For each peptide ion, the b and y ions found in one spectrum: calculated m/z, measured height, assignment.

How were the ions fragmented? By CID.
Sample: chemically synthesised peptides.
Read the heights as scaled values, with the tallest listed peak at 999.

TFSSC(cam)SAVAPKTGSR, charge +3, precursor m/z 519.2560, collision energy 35
160.090 4 y3++
175.119 5 y1
210.614 1 y4++
249.123 164 b2
262.151 2 y2
274.661 4 y5++
319.172 4 y3
323.188 17 y6++
336.155 14 b3
358.706 40 y7++
408.240 12 y8++
420.220 11 y4
423.187 4 b4
443.759 15 y9++
487.275 58 y10++
548.315 7 y5
567.290 65 y11++
568.774 7 b11++
583.218 6 b5
610.806 88 y12++
619.298 4 b12++
645.368 161 y6
647.808 7 b13++
654.322 999 y13++
691.324 5 b14++
716.405 8 y7
727.856 24 y14++
741.287 4 b7
815.473 4 y8
840.356 5 b8
886.510 1 y9
911.393 1 b9
973.543 1 y10
1008.445 1 b10
1133.573 1 y11

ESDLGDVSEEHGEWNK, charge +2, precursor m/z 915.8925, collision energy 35
261.156 14 y2
332.109 35 b3
445.193 22 b4
447.235 189 y3
502.214 16 b5
514.725 13 y8++
558.241 30 y9++
576.278 55 y4
617.241 109 b6
628.257 1 b12++
633.299 384 y5
665.289 35 y11++
692.779 2 b13++
716.310 119 b7
770.358 384 y6
785.818 54 b14++
803.342 35 b8
842.840 63 b15++
899.401 244 y7
932.384 26 b9
1028.443 212 y8
1061.427 62 b10
1115.475 999 y9
1198.486 211 b11
1214.544 539 y10
1255.507 52 b12
1329.571 139 y11
1384.550 192 b13
1386.592 341 y12
1499.676 24 y13
1570.629 89 b14
1614.703 10 y14
1684.672 75 b15
1701.735 1 y15

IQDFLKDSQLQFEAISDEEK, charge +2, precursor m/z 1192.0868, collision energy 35
357.177 59 b3
405.198 143 y3
504.245 163 b4
520.225 145 y4
598.278 6 y10++
607.257 999 y5
617.329 176 b5
720.341 364 y6
732.380 13 b12++
745.424 109 b6
762.365 6 y13++
791.378 729 y7
832.420 76 b14++
860.451 449 b7
888.962 12 b15++
920.421 472 y8
932.478 25 b16++
940.468 162 y16++
947.483 175 b8
989.991 26 b17++
1054.513 47 b18++
1067.489 960 y9
1075.542 337 b9
1119.034 58 b19++
1195.548 36 y10
1308.632 606 y11
1316.684 406 b11
1436.690 198 y12
1463.753 198 b12
1523.722 956 y13
1592.796 373 b13
1638.749 925 y14
1663.833 187 b14
1766.844 435 y15
1776.917 541 b15
1863.949 75 b16
1879.928 95 y16
1978.976 204 b17

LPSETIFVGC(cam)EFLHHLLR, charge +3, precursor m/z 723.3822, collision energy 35
211.144 20 b2
269.677 5 y4++
288.203 16 y2
298.176 15 b3
338.206 31 y5++
394.748 5 y6++
401.287 27 y3
427.219 41 b4
468.282 39 y7++
528.266 47 b5
532.804 8 y8++
538.346 91 y4
612.819 20 y9++
641.330 306 y10++
641.350 306 b6
675.405 122 y5
690.864 185 y11++
764.398 583 y12++
788.419 39 b7
788.489 39 y6
815.900 48 b14++
820.940 249 y13++
871.464 361 y14++
884.430 38 b15++
887.487 42 b8
935.557 107 y7
935.985 107 y15++
940.972 42 b16++
944.509 8 b9
979.501 999 y16++
997.514 54 b17++
1028.028 268 y17++
1064.600 13 y8
1104.539 3 b10
1224.631 4 y9
1233.582 21 b11
1281.652 17 y10
1380.650 10 b12
1380.720 10 y11
1493.734 8 b13
1527.789 3 y12
1640.873 1 y13

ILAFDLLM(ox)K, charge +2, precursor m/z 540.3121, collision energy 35
227.175 263 b2
294.148 23 y2
298.213 84 b3
318.175 1 y5++
391.709 1 y6++
407.232 23 y3
427.228 27 y7++
445.281 30 b4
483.770 21 y8++
520.316 29 y4
560.308 18 b5
635.343 94 y5
673.392 20 b6
782.412 217 y6
786.476 20 b7
853.449 999 y7
933.511 34 b8
966.533 45 y8

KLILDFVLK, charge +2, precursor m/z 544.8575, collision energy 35
234.681 37 b4++
242.186 163 b2
260.197 190 y2
292.194 16 b5++
311.184 53 y5++
355.270 270 b3
359.265 222 y3
415.263 229 b7++
424.268 114 y7++
468.354 130 b4
480.810 403 y8++
506.334 529 y4
583.381 146 b5
621.361 141 y5
730.450 94 b6
734.445 425 y6
829.518 301 b7
847.529 999 y7
942.602 294 b8
960.613 872 y8